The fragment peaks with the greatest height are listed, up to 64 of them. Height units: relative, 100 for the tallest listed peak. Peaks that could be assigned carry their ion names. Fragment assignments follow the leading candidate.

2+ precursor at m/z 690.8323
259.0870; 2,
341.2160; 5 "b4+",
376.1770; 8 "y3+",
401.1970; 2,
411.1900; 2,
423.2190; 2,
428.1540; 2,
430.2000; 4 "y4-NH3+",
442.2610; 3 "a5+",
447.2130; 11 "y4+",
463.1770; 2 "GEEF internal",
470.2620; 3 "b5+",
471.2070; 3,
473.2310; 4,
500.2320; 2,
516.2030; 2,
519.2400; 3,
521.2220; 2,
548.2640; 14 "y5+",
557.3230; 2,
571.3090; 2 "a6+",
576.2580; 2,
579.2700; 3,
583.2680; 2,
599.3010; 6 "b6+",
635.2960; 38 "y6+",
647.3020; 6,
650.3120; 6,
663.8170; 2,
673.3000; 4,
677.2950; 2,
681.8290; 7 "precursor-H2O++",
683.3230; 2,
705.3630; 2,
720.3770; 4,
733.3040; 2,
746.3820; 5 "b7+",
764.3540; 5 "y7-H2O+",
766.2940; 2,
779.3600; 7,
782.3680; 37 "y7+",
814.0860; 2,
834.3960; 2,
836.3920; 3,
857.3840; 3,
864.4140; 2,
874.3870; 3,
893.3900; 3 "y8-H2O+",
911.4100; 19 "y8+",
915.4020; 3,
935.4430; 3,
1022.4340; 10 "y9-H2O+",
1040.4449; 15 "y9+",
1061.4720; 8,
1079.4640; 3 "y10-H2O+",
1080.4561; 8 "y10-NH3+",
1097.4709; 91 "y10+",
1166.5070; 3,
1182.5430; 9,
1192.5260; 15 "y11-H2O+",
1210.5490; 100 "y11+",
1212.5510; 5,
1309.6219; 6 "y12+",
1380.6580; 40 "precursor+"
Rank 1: AVLGEEFSTANDK
Posterior probability: 99%
Mods: none
Molecular formula: C59H93N15O23
Cleavages seen: 10 of 12
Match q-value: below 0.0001
Protein's organism: Periconia digitata
Order not shown by the fragments: N11-K13

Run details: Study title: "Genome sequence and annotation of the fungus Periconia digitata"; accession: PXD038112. The analysed material came from Periconia digitata. Experimental condition: strain: Y3 (CNCM I-4278); material: mycelium. Proteins were proteolysed with trypsin. These spectra were measured on timsTOF Pro.